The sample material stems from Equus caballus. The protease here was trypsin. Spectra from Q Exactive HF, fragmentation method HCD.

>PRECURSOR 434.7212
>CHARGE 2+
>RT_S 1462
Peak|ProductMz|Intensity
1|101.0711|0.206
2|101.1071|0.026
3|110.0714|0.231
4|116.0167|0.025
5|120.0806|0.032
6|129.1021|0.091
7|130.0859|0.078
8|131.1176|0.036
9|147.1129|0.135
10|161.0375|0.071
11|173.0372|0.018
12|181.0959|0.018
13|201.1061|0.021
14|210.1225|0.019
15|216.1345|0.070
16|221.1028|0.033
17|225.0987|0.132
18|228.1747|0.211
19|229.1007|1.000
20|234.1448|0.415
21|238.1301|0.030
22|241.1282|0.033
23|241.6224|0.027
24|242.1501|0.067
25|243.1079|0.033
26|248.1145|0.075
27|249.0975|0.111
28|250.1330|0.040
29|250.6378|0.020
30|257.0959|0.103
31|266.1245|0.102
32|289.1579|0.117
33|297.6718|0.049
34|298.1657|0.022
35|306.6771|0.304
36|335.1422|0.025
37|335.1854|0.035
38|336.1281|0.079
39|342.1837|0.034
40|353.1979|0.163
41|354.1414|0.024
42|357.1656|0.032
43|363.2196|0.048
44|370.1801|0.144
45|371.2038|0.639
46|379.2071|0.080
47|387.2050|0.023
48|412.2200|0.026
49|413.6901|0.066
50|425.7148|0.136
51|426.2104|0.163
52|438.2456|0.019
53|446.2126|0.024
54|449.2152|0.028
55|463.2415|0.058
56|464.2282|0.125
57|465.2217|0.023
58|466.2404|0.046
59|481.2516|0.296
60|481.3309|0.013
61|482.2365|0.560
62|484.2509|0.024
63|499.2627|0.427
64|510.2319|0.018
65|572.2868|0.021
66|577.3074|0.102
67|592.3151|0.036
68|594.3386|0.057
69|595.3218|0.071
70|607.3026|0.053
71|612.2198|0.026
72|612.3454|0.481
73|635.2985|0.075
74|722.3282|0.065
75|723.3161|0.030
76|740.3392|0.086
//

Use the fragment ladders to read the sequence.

Precursor m/z = 434.7212, charge = 2+, neutral mass = 867.428 Da.

y ladder, read from the C-terminal end, beginning with water plus a proton (19.018):
y1 147.1129: +128.0951 = K
y2 234.1448: +87.0319 = S
y3 371.2038: +137.0590 = H
y4 499.2627: +128.0589 = Q
y5 612.3454: +113.0827 = L/I
MH+ minus the last y ion: 256.09 = an unassigned stretch

b series, reading in from the N-terminus, initial value a proton (1.007):
b ion 257.0959: +256.0886 = an unassigned stretch
b ion 370.1801: +113.0842 = L/I
b ion 635.2985: +265.1184 = possibly H + Q (order not shown)
b ion 722.3282: +87.0297 = S
From the last b ion up to MH+ less water: 128.10 = K

From these steps alone: [256.0886 Da]LQHSK. I and L are not distinguished.

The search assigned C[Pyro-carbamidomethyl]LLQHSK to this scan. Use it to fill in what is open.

- C[Pyro-carbamidomethyl]L: calculated 256.088, observed 256.0886
Its calculated mass is 867.427 Da, and the precursor gives 867.428.

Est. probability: 90%
What each peak is:
* 147.1129 = y1
* 234.1448 = y2
* 371.2038 = y3
* 499.2627 = y4
* 250.1330 = y4²⁺
* 612.3454 = y5
* 306.6771 = y5²⁺
* 363.2196 = y6²⁺
* 257.0959 = b2
* 370.1801 = b3
* 635.2985 = b5
* 722.3282 = b6
* 129.1021 = y1-H2O
* 130.0859 = y1-NH3
* 216.1345 = y2-H2O
* 481.2516 = y4-H2O
* 482.2365 = y4-NH3
* 241.1282 = y4-H2O²⁺
* 241.6224 = y4-NH3²⁺
* 594.3386 = y5-H2O
* 595.3218 = y5-NH3
* 297.6718 = y5-H2O²⁺
* 298.1657 = y5-NH3²⁺
* 116.0167 = a1
* 229.1007 = a2
* 342.1837 = a3
* 607.3026 = a5
* 425.7148 = parent-H2O²⁺
* 426.2104 = parent-NH3²⁺
* 225.0987 = internal HS
* 238.1301 = internal QH-CO
* 242.1501 = internal LQ
* 266.1245 = internal QH
* 379.2071 = internal LQH
* 466.2404 = internal LQHS
* 101.0711 = Q immonium
* 101.1071 = K immonium
* 110.0714 = H immonium